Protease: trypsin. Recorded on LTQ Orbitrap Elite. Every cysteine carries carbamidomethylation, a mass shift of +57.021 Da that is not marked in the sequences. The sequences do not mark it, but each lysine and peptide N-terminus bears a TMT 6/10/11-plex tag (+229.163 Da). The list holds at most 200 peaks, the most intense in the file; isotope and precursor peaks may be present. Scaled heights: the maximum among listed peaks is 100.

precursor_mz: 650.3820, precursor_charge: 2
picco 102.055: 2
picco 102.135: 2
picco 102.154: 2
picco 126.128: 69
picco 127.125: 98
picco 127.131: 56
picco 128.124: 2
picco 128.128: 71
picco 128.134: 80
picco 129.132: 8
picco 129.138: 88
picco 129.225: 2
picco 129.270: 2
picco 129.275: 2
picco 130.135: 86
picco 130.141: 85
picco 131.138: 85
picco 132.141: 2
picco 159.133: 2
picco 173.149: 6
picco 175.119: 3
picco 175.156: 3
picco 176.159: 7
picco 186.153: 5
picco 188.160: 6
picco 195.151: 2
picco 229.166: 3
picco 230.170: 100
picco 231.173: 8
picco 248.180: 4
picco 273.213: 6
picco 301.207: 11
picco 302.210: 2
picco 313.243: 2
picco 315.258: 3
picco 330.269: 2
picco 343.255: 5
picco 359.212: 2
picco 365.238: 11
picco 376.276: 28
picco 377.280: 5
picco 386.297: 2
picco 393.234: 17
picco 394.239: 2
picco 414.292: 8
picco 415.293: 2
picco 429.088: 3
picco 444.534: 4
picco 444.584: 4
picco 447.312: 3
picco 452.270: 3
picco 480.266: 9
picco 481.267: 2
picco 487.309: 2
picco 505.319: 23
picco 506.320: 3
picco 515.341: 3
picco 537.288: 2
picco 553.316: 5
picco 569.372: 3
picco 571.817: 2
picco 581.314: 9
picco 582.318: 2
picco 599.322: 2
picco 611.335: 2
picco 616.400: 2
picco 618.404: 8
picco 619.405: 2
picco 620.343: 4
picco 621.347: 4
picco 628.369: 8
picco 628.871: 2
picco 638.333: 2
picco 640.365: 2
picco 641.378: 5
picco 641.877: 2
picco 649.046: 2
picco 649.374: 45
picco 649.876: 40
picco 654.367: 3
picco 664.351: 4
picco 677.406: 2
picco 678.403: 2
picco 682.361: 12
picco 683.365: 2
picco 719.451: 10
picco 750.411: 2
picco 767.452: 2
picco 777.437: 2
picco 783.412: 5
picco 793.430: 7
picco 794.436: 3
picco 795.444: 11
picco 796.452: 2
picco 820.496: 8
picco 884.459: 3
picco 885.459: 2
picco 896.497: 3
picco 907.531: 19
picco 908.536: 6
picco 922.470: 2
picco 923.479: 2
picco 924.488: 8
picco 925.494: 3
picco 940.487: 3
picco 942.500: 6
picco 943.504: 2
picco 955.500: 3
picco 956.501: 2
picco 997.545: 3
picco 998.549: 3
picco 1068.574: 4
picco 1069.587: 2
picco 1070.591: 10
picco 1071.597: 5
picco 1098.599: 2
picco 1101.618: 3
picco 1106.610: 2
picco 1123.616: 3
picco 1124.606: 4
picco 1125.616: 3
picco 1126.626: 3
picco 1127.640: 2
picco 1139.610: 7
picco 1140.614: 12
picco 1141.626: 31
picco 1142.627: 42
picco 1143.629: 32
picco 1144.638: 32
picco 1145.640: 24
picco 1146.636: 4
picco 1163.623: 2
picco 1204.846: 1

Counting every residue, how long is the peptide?
Number of residues: 7.

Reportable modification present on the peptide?
No modification to report.

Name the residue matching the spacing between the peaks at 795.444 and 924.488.
gap=129.044; residue=glutamate (E); residue mass=129.043

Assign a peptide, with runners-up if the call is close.
1) YSTTLEK (firm)

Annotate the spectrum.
{"230.170": "tag ion", "127.125": "tag reporter", "129.138": "tag reporter", "130.135": "tag reporter", "131.138": "tag reporter", "130.141": "tag reporter", "128.134": "tag reporter", "128.128": "tag reporter", "126.128": "tag reporter", "127.131": "tag reporter", "376.276": "y1", "505.319": "y2", "907.531": "y6", "393.234": "b1", "682.361": "b4", "365.238": "a1", "795.444": "b5", "719.451": "y4", "480.266": "b2", "581.314": "b3", "618.404": "y3", "231.173": "tag ion M+1", "924.488": "b6", "129.132": "tag reporter", "820.496": "y5", "908.536": "y6 M+1", "377.280": "y1 M+1", "641.378": "prec-H2O^2", "553.316": "a3", "664.351": "b4-H2O", "654.367": "a4", "506.320": "y2 M+1", "896.497": "a6", "925.494": "b6 M+1", "452.270": "a2", "487.309": "y2-H2O", "683.365": "b4 M+1", "132.141": "tag reporter M+1", "767.452": "a5", "777.437": "b5-H2O", "641.877": "prec-H2O^2 M+1", "394.239": "b1 M+1", "582.318": "b3 M+1", "102.055": "imm. E", "481.267": "b2 M+1", "619.405": "y3 M+1", "796.452": "b5 M+1", "128.124": "tag reporter"}

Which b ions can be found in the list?
b1, b2, b3, b4, b5 and b6.

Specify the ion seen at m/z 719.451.
The annotation at m/z 719.451 is y4, which stands for the last 4 residues (TLEK), charge 1+.

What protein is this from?
Spliceosome associated factor 3, U4/U6 recycling protein (Sart3, D3ZAS8), residues 810 to 816.